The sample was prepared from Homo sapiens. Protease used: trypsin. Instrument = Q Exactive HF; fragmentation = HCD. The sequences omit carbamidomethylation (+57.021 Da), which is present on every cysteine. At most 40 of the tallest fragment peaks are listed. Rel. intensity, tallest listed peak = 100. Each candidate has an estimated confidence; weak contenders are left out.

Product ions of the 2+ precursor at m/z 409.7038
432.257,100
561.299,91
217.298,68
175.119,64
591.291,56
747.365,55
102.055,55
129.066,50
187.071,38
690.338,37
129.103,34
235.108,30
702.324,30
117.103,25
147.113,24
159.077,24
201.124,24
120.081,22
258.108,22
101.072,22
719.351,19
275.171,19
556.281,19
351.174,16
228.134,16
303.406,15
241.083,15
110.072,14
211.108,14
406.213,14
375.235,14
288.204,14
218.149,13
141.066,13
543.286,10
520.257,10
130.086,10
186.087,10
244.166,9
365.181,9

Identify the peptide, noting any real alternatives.
AGEEGSIR
Conf.: 99%

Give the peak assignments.
a2 (101.072); immonium E (102.055); b2 (129.066); internal GE-CO (159.077); y1 (175.119); internal GE (187.071); internal SI (201.124); b3 (258.108); y2 (288.204); y7-H2O 2+ (365.181); y3 (375.235); y4 (432.257); y5-H2O (543.286); y5 (561.299); y6 (690.338); y7 (747.365)

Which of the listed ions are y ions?
y1, y2, y3, y4, y5, y6 and y7.

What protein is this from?
Cell adhesion molecule 1 (CADM1, Q9BY67), residues 363 to 370.